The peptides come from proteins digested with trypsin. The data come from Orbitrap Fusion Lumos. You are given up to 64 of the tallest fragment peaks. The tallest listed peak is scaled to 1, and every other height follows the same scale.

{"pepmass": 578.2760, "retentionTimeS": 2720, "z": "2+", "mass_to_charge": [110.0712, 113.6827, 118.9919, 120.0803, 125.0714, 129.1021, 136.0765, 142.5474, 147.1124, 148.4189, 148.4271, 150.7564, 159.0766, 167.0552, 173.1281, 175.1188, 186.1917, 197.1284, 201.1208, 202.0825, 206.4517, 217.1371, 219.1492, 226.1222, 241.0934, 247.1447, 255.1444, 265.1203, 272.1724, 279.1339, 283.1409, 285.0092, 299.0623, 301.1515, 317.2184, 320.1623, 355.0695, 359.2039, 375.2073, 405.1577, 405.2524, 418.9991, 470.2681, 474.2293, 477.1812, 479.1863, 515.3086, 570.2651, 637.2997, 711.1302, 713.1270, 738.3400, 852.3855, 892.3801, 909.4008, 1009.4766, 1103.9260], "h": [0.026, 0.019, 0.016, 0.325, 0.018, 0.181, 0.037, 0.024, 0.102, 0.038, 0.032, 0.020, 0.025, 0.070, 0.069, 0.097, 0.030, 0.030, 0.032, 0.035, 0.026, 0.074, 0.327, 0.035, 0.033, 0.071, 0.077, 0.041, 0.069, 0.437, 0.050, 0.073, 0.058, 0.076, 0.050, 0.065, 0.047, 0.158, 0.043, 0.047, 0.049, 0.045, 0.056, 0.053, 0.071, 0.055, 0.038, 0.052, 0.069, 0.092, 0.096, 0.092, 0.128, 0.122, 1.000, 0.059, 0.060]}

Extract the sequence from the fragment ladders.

Precursor m/z 578.2760 at 2+ works out to 1154.537 Da neutral mass.

y series (read from the C-terminus; start 19.018, water plus a proton):
y1 175.1188: +156.1010 = R
y2 272.1724: +97.0536 = P
y3 359.2039: +87.0315 = S
y4 474.2293: +115.0254 = D
y5 637.2997: +163.0704 = Y
y6 738.3400: +101.0403 = T
y7 852.3855: +114.0455 = N
y8 909.4008: +57.0153 = G
Delta (MH+ - last y): 246.14 = possibly F + V (order not shown)

From these steps alone: (246.14 Da)GNTYDSPR.

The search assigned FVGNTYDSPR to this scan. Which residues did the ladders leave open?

Gap 246.14 -> FV (246.137)
Its calculated mass is 1154.536 Da, and the precursor gives 1154.537.

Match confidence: 0.99
Fragment assignments: 120.0803 (Imm-F), 136.0765 (Imm-Y), 175.1188 (y1), 219.1492 (a2), 247.1447 (b2), 255.1444 (y2-17), 265.1203 (int(TY)), 272.1724 (y2), 359.2039 (y3), 474.2293 (y4), 637.2997 (y5), 738.3400 (y6), 852.3855 (y7), 892.3801 (y8-17), 909.4008 (y8)